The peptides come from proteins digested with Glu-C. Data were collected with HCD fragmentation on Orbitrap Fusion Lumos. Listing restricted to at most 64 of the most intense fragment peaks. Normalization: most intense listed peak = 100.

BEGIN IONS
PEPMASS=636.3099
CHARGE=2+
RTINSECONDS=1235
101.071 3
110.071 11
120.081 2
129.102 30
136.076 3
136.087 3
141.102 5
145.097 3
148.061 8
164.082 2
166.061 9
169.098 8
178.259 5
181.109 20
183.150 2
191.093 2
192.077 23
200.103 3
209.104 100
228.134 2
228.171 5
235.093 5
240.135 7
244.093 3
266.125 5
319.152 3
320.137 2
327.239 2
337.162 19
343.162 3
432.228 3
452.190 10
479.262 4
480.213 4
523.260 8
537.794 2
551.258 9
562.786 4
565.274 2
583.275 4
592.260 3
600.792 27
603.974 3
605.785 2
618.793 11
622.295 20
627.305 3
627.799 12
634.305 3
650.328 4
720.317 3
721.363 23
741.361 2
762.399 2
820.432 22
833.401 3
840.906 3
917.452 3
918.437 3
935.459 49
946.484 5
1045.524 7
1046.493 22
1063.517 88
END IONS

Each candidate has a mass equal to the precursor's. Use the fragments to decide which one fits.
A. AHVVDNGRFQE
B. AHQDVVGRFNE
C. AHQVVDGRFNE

AHQDVVGRFNE (B).

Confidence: 0.99
Peaks accounted for: 148.06 -> y1 | 565.27 -> y4 | 622.30 -> y5 | 721.36 -> y6 | 820.43 -> y7 | 935.46 -> y8 | 1063.52 -> y9 | 600.79 -> y10^2 | 209.10 -> b2 | 337.16 -> b3 | 452.19 -> b4 | 551.26 -> b5 | 650.33 -> b6 | 432.23 -> b8^2 | 562.79 -> b10^2 | 244.09 -> y2-18 | 917.45 -> y8-18 | 918.44 -> y8-17 | 1046.49 -> y9-17 | 523.26 -> y9-18^2 | 191.09 -> b2-18 | 319.15 -> b3-18 | 320.14 -> b3-17 | 181.11 -> a2 | 627.31 -> precursor-18^2 | 627.80 -> precursor-17^2 | 266.13 -> int HQ | 343.16 -> int QDV | 101.07 -> Q immonium | 110.07 -> H immonium | 120.08 -> F immonium